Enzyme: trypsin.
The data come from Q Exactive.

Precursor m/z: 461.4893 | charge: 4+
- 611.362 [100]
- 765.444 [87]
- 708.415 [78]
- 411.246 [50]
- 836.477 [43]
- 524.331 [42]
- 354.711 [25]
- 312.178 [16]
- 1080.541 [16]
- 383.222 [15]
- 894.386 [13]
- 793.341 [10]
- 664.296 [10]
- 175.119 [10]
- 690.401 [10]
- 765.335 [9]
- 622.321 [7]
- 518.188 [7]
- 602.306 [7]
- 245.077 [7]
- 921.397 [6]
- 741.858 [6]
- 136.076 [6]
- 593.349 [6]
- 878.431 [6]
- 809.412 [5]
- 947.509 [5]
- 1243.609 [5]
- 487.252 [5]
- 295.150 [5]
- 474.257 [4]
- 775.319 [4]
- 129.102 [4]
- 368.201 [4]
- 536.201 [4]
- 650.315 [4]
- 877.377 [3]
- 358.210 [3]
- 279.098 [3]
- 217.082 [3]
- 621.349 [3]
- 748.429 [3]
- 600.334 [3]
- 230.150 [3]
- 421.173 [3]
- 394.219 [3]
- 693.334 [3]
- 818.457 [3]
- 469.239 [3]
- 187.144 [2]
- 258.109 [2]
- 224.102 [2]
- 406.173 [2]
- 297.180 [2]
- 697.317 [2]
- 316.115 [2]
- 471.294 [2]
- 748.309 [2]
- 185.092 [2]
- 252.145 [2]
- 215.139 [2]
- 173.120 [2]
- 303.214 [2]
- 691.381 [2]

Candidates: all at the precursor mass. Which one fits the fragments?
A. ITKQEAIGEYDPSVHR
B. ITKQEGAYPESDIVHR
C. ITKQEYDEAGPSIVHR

Candidate C.

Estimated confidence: 0.99
Interpreted peaks: 611.362 (y(5)), 765.444 (y(7)), 708.415 (y(6)), 411.246 (y(3)), 836.477 (y(8)), 524.331 (y(4)), 354.711 (y(6) 2+), 312.178 (y(2)), 1080.541 (y(10)), 383.222 (y(7) 2+), 175.119 (y(1)), 690.401 (y(6)-H2O), 245.077 (int DE), 741.858 (y(13)-H2O 2+), 136.076 (imm(Y)), 593.349 (y(5)-H2O), 878.431 (b(7)), 947.509 (y(9)-H2O), 1243.609 (y(11)), 487.252 (int TKQE), 295.150 (y(2)-NH3), 474.257 (y(9)-H2O 2+), 536.201 (int QEYD), 358.210 (int TKQ), 279.098 (int YD), 217.082 (int DE-CO), 600.334 (b(5)), 230.150 (int TK), 421.173 (int QEY), 394.219 (y(3)-NH3), 818.457 (y(8)-H2O), 187.144 (a(2)), 258.109 (int QE), 297.180 (y(5)-H2O 2+), 316.115 (int DEA), 471.294 (b(4)), 185.092 (int PS), 215.139 (b(2))